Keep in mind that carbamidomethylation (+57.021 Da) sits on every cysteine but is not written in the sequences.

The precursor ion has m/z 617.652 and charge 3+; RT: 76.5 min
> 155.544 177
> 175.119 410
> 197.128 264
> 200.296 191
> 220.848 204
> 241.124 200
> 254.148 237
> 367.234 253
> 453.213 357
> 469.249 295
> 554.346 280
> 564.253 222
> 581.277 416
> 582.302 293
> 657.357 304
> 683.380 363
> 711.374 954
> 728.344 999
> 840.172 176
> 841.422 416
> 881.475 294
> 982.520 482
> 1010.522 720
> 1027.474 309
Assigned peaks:
175.119 → y1 +R
453.213 → y3 +YD
581.277 → y4 +Q
728.344 → y5 +F
841.422 → y6 +I
1027.474 → y8 +GE
469.249 → b4
711.374 → b6 +LE
881.475 → b8 +IG
1010.522 → b9 +E
683.380 → a6
Best hit: TRPNLEIGEIFQYDR
Conf.: 99%
Monoisotopic mass: 1849.9323 Da
Matched intensity: 63%
Cleavages seen: 9 of 14
Protein match: Capsular polysaccharide biosynthesis protein Cps4K (cps4K, A0A0H2UNG2)
Species: Streptococcus pneumoniae
Observed mass: 1849.934 Da

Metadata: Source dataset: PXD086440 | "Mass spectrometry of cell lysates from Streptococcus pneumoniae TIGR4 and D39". The study covers Streptococcus pneumoniae TIGR4 and Streptococcus pneumoniae D39. Enzymatic digestion was performed using trypsin. Instrument used: Q Exactive HF.